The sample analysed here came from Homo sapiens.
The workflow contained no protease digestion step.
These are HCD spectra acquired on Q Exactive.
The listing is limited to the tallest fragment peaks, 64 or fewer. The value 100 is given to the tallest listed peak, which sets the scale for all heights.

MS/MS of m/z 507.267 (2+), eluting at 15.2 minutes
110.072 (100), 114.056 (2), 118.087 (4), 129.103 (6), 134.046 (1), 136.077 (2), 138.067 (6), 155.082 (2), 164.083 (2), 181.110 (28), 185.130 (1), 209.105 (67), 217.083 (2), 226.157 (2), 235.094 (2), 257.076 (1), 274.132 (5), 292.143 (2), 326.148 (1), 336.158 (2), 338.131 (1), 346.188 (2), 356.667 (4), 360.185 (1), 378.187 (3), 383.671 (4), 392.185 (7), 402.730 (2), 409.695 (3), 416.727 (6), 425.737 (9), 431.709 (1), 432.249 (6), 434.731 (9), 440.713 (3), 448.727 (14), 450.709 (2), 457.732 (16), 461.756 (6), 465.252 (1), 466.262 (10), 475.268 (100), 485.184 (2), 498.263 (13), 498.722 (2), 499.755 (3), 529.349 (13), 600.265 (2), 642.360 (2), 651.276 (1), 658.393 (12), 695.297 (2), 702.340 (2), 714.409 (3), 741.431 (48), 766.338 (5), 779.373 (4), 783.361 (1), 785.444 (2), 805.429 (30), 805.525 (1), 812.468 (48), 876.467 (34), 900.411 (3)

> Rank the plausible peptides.
1) HAM(+15.99)EARAIV	confident

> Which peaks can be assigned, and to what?
110.07 = H immonium; 118.09 = y1+; 181.11 = a2+; 185.13 = internal-AI; 209.11 = b2+; 292.14 = b3-CH4SO+; 338.13 = b3-H2O+; 356.67 = b6++; 383.67 = b7-NH3++; 392.19 = b7++; 448.73 = b8++; 475.27 = precursor-CH4SO++; 485.18 = b4+; 498.26 = precursor-H2O++; 529.35 = y5+; 658.39 = y6+; 695.30 = b6-NH3+; 741.43 = y7-CH4SO+; 766.34 = b7-NH3+; 783.36 = b7+; 805.43 = y7+; 812.47 = y8-CH4SO+; 876.47 = y8+

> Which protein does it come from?
Transformation/transcription domain-associated protein (TRRAP, Q9Y4A5), residues 1912 to 1920.

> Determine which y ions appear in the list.
y1, y5, y6, y7 and y8.

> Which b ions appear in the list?
b2, b4, b6, b7 and b8.

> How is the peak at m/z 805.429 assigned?
The ion observed at m/z 805.429 is y7+. It represents the last 7 residues (MEARAIV), charge 1+.